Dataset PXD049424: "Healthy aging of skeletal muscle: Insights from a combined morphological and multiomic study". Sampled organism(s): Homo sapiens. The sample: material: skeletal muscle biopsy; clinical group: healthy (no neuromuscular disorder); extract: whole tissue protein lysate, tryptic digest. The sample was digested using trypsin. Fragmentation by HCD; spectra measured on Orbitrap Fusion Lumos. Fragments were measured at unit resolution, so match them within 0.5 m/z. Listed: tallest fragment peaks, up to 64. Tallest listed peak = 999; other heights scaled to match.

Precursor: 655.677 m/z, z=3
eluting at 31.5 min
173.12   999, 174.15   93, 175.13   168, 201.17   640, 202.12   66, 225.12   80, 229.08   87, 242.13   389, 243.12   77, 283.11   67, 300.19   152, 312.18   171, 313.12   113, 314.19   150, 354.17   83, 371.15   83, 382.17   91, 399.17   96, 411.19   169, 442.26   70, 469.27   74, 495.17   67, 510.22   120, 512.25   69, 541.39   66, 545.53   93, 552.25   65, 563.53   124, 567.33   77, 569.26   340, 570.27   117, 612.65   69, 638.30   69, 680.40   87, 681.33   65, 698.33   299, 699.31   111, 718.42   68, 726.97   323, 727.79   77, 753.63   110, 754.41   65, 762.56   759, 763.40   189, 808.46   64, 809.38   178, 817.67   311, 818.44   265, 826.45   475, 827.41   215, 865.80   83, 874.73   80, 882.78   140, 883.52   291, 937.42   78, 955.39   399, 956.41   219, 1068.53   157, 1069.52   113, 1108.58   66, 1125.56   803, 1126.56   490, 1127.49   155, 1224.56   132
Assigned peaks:
173.12 → a_2
175.13 → y_1
201.17 → b_2
312.18 → y_2
314.19 → b_3
371.15 → b_8 2+
411.19 → y_3
442.26 → b_4
512.25 → y_4
563.53 → y_10 2+
569.26 → y_5
680.40 → y_6-H2O
698.33 → y_6
699.31 → y_6 13C
726.97 → y_14 2+
762.56 → y_15 2+
808.46 → y_7-H2O
809.38 → y_7-NH3
826.45 → y_7
882.78 → y_17 2+
937.42 → y_8-H2O
955.39 → y_8
956.41 → y_8 13C
1068.53 → y_9
1069.52 → y_9 13C
1108.58 → y_10-NH3
1125.56 → y_10
1126.56 → y_10 13C
1224.56 → y_11
Putative peptide: TVLQAGGNVGLEQEGTVHR 0.99
Share of listed intensity explained: 65% | Bonds covered: 15 of 18 | Source protein: Obscurin (OBSCN, Q5VST9) | Location: 2417-2435 | Protein's organism: Homo sapiens | Observed mass: 1964.009 Da | Stretches of unproven order: T1-V2, G6-N8